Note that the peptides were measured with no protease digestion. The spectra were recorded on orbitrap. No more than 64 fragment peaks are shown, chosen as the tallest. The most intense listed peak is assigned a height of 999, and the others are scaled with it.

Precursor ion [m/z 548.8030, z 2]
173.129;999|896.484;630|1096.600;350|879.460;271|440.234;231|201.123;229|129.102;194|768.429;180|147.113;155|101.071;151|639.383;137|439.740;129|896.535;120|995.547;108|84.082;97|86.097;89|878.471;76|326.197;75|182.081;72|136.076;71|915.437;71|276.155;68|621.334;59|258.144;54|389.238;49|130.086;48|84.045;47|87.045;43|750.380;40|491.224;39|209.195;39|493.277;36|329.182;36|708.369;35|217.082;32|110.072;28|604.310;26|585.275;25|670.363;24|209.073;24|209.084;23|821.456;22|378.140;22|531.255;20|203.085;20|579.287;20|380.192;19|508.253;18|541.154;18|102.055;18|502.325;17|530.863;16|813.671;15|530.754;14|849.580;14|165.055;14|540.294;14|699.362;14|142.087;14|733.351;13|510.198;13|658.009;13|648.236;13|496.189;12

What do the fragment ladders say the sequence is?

Neutral mass 1095.591 Da (precursor m/z 548.8030, 2+).

In the y series, reading runs from the C-terminus and begins at water plus a proton (19.018):
y1 147.113: +128.095 = K
y2 276.155: +129.042 = E
y3 389.238: +113.083 = L/I
y4 502.325: +113.087 = L/I
y5 639.383: +137.058 = H
y6 768.429: +129.046 = E
y7 896.484: +128.055 = Q
y8 995.547: +99.063 = V
Last y ion to MH+: 101.05 = T

b series, reading in from the N-terminus, initial value a proton (1.007):
b2 201.123: +200.116 = maybe L/I + S, or T + V; order not shown
b3 329.182: +128.059 = Q
b? 708.369: +379.187 = a stretch that the mass alone does not identify
b? 821.456: +113.087 = L/I
Going from the last b ion to the whole peptide (MH+ minus water): 257.13 = maybe A + W, or E + K, or R + T; order not shown

Assigned peptide TVQEHLIEK, theoretical mass 1095.592 Da. Note that the steps do not separate L from I.

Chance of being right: 99%
Assignments:
- 84.045: E-H2O immonium
- 84.082: K-NH3 immonium
- 86.097: L/I immonium
- 101.071: Q immonium
- 102.055: E immonium
- 110.072: H immonium
- 129.102: y1-H2O
- 130.086: y1-NH3
- 147.113: y1
- 173.129: a2
- 201.123: b2
- 258.144: y2-H2O
- 276.155: y2
- 329.182: b3
- 380.192: internal-EHL
- 389.238: y3
- 439.740: y7-H2O++
- 440.234: y7-NH3++
- 493.277: internal-EHLI
- 502.325: y4
- 508.253: internal-QEHL
- 540.294: p-NH3++
- 639.383: y5
- 708.369: b6
- 768.429: y6
- 821.456: b7
- 878.471: y7-H2O
- 879.460: y7-NH3
- 896.484: y7
- 995.547: y8
- 1096.600: p